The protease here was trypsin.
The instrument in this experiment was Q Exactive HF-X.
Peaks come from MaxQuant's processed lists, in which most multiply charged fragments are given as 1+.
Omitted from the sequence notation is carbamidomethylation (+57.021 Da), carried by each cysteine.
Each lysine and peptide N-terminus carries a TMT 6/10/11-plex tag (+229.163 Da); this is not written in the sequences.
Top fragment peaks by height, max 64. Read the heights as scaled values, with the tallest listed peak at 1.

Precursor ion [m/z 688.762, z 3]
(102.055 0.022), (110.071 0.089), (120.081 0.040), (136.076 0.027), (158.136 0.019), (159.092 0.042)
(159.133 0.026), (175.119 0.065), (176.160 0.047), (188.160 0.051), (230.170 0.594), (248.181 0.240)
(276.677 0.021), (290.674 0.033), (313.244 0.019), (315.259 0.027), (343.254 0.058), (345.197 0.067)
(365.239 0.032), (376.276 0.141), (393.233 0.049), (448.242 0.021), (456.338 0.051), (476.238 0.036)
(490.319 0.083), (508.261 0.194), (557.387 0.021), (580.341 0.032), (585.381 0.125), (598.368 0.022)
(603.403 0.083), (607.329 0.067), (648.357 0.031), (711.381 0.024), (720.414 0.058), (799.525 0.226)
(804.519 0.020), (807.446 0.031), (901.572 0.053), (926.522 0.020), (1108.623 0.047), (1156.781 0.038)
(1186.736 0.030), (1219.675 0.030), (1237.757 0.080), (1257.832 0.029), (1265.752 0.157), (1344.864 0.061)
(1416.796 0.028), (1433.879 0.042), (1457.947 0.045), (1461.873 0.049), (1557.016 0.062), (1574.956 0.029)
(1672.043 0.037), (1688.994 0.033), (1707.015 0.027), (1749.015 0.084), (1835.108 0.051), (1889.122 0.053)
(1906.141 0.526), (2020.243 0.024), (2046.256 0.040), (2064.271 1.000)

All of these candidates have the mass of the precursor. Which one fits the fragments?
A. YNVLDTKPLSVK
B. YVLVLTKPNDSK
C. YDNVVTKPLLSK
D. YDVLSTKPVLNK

YDVLSTKPVLNK, option D. b and y ions matched: 4 for A, 4 for B, 6 for C and 19 for D.

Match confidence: 99%
Ion assignments: imm Y (136.076), intact tag (230.170), a1 (365.239), y1 (376.276), b1 (393.233), y2 (490.319), b2 (508.261), y3 (603.403), b3 (607.329), b4 (720.414), y5 (799.525), b5 (807.446), y6 (1156.781), a7 (1237.757), y7 (1257.832), b7 (1265.752), y8 (1344.864), a9 (1433.879), y9 (1457.947), b9 (1461.873), y10 (1557.016), b10 (1574.956), y11 (1672.043), b11 (1688.994), parent (2064.271)